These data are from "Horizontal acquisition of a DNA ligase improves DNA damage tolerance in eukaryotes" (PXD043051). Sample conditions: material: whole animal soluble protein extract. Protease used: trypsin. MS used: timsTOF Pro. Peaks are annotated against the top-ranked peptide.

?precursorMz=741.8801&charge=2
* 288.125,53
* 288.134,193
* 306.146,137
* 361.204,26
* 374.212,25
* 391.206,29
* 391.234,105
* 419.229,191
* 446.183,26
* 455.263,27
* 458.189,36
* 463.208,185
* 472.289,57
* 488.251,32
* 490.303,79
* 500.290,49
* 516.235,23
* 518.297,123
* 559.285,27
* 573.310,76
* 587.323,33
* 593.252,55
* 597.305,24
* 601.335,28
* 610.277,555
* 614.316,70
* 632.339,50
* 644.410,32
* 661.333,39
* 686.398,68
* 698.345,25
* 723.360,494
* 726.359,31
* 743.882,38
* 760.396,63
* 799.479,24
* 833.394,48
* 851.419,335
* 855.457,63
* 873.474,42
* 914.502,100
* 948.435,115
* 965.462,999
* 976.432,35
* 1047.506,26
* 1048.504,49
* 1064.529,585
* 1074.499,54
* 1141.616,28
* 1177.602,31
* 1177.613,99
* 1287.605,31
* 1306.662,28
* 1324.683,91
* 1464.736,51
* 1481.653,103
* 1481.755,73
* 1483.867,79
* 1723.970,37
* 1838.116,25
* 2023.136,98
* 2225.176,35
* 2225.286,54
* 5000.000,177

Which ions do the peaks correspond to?
b3-H2O 288.134; b3 306.146; a4 391.234; b4 419.229; y3-NH3 446.183; int. LVNQ 455.263; y3 463.208; a5 490.303; b5-H2O 500.290; b5 518.297; y4-NH3 593.252; y4 610.277; b6 632.339; y5 723.360; b7 760.396; y6 851.419; b8 873.474; y7-NH3 948.435; y7 965.462; y8-NH3 1047.506; y8 1064.529; y9 1177.613; y10 1324.683

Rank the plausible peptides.
GTFLVNQIFC(cam)QR, confident, 99%